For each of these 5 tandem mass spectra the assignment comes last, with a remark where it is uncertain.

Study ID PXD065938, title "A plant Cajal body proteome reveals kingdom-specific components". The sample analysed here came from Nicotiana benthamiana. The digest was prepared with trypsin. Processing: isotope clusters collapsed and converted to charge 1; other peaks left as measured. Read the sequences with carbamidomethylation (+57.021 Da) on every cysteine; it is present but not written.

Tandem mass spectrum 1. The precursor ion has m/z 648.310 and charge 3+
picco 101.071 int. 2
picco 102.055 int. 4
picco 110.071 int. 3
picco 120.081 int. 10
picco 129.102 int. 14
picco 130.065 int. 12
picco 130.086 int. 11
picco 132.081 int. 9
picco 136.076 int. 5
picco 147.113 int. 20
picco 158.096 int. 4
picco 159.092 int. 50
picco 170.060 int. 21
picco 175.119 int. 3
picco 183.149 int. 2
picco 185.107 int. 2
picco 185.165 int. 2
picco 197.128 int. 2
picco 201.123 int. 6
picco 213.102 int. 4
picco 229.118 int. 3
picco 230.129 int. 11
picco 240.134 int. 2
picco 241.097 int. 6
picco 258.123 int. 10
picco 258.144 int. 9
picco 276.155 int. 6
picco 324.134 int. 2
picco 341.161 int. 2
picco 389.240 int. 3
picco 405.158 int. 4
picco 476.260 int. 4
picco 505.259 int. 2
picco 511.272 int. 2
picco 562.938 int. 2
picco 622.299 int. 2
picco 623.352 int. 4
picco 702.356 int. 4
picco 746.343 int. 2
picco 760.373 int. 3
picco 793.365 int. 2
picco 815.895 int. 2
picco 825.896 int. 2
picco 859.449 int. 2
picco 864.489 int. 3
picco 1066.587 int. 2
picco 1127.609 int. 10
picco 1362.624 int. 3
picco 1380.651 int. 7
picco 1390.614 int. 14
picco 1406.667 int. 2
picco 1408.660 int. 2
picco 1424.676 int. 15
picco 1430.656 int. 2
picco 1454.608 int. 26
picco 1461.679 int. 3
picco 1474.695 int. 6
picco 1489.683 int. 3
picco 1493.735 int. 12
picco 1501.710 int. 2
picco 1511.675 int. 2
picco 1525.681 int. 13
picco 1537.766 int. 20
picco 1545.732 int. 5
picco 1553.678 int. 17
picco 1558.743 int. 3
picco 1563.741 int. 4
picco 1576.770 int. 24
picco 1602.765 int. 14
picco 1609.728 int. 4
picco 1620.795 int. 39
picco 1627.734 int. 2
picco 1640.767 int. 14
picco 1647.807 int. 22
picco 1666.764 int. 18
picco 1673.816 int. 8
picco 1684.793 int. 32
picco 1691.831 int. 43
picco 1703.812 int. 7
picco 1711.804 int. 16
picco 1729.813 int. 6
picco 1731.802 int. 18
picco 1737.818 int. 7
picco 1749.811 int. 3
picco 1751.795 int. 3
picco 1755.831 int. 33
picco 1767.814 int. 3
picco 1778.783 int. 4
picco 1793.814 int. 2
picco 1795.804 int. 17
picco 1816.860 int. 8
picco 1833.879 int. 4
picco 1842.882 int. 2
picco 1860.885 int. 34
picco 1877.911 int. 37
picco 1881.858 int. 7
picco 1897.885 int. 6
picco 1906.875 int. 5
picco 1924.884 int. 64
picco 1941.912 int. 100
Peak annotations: none made
Best candidate: no reliable match

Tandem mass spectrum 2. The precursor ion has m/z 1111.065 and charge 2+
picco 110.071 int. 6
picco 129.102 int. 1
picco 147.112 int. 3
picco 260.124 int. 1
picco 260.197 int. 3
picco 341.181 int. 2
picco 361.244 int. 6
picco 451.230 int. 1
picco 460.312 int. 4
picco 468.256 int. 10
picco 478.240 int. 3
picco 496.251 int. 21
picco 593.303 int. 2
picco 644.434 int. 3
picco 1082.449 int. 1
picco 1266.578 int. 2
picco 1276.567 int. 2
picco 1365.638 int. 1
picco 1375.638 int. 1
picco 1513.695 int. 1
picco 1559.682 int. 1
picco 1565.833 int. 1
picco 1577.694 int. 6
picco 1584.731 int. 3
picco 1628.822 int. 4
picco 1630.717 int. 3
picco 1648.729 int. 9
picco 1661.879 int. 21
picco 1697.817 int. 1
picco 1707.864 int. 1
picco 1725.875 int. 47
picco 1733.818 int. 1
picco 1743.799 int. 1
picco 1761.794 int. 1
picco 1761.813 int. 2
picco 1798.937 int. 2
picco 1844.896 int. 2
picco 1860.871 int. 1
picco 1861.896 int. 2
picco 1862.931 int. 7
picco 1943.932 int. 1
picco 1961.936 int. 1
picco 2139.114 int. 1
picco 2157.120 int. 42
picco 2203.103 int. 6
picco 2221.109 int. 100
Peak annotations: 147.112 [y(1) +K]; 260.197 [y(2) +L]; 361.244 [y(3) +T]; 460.312 [y(4) +V]; 644.434 [y(6) +AI]; 1628.822 [y(14)]; 1725.875 [y(15) +P]; 1862.931 [y(16) +H]; 260.124 [b(3) +TAS]; 496.251 [b(5) +VH]; 593.303 [b(6) +P]; 1276.567 [b(11)]; 1375.638 [b(12) +V]; 1577.694 [b(14) +SD]; 1648.729 [b(15) +A]; 1761.813 [b(16) +I]; 1860.871 [b(17) +V]; 1961.936 [b(18) +T]; 129.102 [y(1)-H2O]; 1661.879 [y(15)-CH4SO]; 1707.864 [y(15)-H2O]; 1798.937 [y(16)-CH4SO]; 341.181 [b(4)-H2O]; 478.240 [b(5)-H2O]; 1513.695 [b(14)-CH4SO]; 1559.682 [b(14)-H2O]; 1584.731 [b(15)-CH4SO]; 1630.717 [b(15)-H2O]; 1697.817 [b(16)-CH4SO]; 1743.799 [b(16)-H2O]; 1943.932 [b(18)-H2O]; 468.256 [a(5)]; 1733.818 [a(16)]; 2221.109 [precursor]; 110.071 [imm H]
Best candidate: TASVHPPYFEM[Oxidation]VSDAIVTLK - 0.75; alternatively other - 0.25

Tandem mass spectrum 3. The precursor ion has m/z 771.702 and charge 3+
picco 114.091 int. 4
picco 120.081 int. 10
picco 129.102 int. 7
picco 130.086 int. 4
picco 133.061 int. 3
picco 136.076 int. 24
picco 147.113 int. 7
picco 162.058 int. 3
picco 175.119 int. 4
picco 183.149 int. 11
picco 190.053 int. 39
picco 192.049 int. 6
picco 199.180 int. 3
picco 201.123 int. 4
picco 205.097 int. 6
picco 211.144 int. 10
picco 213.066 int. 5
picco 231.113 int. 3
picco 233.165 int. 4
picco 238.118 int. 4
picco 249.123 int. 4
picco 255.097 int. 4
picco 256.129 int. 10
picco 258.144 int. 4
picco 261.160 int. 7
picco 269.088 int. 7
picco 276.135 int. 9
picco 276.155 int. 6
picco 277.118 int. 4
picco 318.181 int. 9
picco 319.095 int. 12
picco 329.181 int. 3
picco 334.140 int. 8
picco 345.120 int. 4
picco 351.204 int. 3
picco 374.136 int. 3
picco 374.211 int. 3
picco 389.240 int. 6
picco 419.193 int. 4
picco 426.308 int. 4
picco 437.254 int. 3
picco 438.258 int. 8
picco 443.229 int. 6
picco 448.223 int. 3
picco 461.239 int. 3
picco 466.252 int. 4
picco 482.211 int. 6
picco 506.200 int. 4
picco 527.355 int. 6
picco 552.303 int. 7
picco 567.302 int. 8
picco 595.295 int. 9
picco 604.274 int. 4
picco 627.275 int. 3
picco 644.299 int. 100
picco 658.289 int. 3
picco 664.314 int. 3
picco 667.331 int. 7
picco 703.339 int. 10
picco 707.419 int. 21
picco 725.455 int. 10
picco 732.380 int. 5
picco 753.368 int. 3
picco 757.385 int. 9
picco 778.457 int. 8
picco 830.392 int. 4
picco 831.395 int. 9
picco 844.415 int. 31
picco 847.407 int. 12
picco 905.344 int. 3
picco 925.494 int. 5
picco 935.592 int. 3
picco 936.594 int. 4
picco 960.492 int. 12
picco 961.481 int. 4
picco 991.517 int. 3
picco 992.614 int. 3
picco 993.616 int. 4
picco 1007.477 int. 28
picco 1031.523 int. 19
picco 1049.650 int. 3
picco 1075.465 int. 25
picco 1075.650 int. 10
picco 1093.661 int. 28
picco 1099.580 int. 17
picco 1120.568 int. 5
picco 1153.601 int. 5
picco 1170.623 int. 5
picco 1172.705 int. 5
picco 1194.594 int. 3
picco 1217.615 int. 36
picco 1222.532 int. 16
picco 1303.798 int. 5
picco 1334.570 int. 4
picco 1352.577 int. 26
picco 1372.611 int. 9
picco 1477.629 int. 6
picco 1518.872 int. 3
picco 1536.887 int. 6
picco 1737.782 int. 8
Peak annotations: 147.113 [y(1) +K]; 732.380 [y(6)]; 847.407 [y(7) +D]; 960.492 [y(8) +L]; 1031.523 [y(9) +A]; 1194.594 [y(10) +Y]; 256.129 [b(2) +[Acetyl]-VN]; 419.193 [b(3) +Y]; 604.274 [b(5) +AN]; 703.339 [b(6) +V]; 129.102 [y(1)-H2O]; 130.086 [y(1)-NH3]; 753.368 [y(13)-H2O²⁺]; 238.118 [b(2)-H2O]; 114.091 [a(1)]; 136.076 [imm Y]
Best candidate: [Acetyl]-VNYANVSTNNYALDEVEEVK - 0.35; alternatively other - 0.65

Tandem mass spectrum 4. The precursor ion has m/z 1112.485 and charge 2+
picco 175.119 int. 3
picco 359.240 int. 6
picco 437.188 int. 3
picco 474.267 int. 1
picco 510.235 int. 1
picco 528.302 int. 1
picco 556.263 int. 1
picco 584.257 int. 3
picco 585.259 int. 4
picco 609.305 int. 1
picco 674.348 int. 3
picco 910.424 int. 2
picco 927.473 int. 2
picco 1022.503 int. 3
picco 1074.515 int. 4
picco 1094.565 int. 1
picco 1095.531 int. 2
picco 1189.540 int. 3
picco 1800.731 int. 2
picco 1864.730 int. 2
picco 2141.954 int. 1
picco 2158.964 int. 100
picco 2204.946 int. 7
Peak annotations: 175.119 [y(1) +R]; 359.240 [y(3) +AI]; 474.267 [y(4) +D]; 674.348 [y(6) +AE]; 1074.515 [y(9) +ERD]; 1189.540 [y(10) +D]; 510.235 [b(5)]; 609.305 [b(6) +V]; 1864.730 [b(16)]; 1800.731 [b(16)-CH4SO]
Best candidate: SGFAFVYM[Oxidation]DDERDAEDAIR selected as M+1 - 0.90
Mods: oxidation on M8
Formula: C95H139N25O35S
Monoisotopic mass: 2221.9586 Da

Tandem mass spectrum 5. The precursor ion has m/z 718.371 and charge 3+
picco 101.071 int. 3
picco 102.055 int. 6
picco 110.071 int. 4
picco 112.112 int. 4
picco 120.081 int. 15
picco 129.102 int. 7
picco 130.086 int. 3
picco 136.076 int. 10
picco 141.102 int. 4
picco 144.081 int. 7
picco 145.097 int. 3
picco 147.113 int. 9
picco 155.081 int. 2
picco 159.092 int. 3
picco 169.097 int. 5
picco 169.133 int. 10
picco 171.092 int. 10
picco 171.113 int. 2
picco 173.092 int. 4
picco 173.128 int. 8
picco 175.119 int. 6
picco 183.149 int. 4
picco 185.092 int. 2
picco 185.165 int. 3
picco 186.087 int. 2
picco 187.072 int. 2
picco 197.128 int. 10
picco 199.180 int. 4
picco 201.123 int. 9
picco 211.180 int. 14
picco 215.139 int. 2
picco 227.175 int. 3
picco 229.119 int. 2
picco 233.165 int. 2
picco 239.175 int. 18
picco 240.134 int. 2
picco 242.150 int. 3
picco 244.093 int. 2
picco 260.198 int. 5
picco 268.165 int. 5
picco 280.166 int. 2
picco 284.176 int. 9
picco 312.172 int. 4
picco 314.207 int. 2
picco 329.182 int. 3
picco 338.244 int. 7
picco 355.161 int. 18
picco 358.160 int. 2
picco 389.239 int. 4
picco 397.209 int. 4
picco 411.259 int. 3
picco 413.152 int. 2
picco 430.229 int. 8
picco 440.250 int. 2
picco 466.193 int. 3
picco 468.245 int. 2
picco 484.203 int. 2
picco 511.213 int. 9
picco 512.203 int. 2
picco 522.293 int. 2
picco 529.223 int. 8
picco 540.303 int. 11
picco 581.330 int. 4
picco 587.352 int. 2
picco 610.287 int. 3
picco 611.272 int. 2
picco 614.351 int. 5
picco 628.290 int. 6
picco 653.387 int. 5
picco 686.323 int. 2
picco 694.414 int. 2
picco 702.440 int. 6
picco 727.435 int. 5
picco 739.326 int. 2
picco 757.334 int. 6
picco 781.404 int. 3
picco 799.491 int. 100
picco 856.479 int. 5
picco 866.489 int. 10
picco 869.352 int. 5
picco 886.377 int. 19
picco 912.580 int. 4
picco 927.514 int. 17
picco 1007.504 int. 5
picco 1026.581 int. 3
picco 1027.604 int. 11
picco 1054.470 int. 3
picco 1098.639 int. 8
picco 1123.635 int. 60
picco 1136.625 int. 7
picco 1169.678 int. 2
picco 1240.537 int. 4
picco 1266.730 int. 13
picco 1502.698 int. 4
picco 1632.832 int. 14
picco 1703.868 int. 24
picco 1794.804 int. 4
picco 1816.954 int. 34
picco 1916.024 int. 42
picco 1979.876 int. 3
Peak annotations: 147.113 [y(1) +K]; 260.198 [y(2) +L]; 389.239 [y(3) +E]; 702.440 [y(6) +SLL]; 799.491 [y(7) +P]; 912.580 [y(8) +I]; 1027.604 [y(9) +D]; 1098.639 [y(10) +A]; 1169.678 [y(11) +A]; 1266.730 [y(12) +P]; 187.072 [b(2) +EG]; 529.223 [b(5) +ENV]; 628.290 [b(6) +V]; 757.334 [b(7) +E]; 886.377 [b(8) +E]; 1054.470 [b(10) +PA]; 1240.537 [b(12) +AD]; 129.102 [y(1)-H2O]; 130.086 [y(1)-NH3]; 511.213 [b(5)-H2O]; 512.203 [b(5)-NH3]; 610.287 [b(6)-H2O]; 611.272 [b(6)-NH3]; 739.326 [b(7)-H2O]; 869.352 [b(8)-NH3]; 102.055 [a(1)]; 240.134 [int PAA]; 314.207 [int SLL]; 355.161 [int PAAD]; 358.160 [int VEE]; 397.209 [int ADIP]; 411.259 [int IPSL]; 468.245 [int PAADI]; 540.303 [int PSLLE]; 653.387 [int PSLLEL]
Best candidate: EGENVVEEPAADIPSLLELK selected as M+1 - 0.99
Mods: none
Formula: C94H154N22O35
Monoisotopic mass: 2151.0947 Da